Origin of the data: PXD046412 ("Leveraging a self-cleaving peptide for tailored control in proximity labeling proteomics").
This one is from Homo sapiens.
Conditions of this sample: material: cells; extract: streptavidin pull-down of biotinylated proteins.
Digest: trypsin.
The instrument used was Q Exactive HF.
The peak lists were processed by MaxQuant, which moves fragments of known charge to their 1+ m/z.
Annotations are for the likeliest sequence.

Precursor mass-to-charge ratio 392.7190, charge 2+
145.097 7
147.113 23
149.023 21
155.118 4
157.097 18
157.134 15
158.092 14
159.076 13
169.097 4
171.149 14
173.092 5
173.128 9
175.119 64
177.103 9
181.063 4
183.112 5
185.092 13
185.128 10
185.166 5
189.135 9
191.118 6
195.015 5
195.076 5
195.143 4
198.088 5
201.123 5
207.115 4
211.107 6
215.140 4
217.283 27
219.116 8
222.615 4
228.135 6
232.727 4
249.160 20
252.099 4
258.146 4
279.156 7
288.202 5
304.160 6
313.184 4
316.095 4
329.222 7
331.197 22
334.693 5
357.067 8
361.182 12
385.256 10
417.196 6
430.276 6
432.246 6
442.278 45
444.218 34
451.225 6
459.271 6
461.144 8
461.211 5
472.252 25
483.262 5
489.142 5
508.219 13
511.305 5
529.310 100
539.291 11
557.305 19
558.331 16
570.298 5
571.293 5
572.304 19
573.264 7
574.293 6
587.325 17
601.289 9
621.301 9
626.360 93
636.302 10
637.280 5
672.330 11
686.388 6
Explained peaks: 189.135: y1+ | 288.202: y2+ | 385.256: y3+ | 442.278: y4+ | 529.310: y5+ | 626.360: y6+ | 159.076: b2+ | 511.305: y5-H2O+ | 228.135: a3+
Proposed sequence: SAPSGPVR[Methyl]
Reliability: moderate
Lower-ranked matches: none found